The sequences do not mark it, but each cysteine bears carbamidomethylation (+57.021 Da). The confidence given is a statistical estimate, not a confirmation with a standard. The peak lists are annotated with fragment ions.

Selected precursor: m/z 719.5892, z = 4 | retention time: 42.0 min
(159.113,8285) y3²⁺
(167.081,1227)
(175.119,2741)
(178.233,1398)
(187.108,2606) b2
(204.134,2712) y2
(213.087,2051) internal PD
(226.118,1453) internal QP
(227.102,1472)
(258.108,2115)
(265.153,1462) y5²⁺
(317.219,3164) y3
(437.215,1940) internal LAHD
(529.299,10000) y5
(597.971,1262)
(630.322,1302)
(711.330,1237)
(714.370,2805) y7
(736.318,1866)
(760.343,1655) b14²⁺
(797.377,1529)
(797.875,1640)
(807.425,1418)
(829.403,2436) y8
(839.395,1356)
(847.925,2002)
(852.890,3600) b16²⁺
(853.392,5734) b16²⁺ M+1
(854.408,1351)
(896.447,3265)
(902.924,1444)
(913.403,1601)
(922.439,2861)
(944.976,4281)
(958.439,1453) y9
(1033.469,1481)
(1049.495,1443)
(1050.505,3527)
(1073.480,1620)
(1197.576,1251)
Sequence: SVESCHNVGLLAHDGQVNEDGQPDLGK
Conf.: 90%
Mods: only the fixed ones | Formula: C118H187N37O45S | Precursor mass error: +2.6 ppm | Intensity explained: 52% | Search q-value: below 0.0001 | Source protein: Cytochrome c oxidase assembly factor 7 (Coa7, Q921H9) | Location: 107-133 | Precursor neutral mass: 2874.328 Da

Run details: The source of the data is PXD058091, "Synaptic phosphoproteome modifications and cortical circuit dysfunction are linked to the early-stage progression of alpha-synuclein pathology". Material from Mus musculus was analysed. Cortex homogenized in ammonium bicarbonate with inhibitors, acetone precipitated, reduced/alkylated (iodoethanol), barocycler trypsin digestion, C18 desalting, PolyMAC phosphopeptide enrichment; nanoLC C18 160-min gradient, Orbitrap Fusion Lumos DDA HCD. The sample: strain: C57; material: sensorimotor cortex homogenate; treatment: alpha-synuclein preformed fibrils; time: 3 months post-injection; extract: phosphopeptide enrichment (PolyMAC). Protease used: trypsin. Mass spectrometer: Orbitrap Fusion Lumos. Fragmentation method: HCD.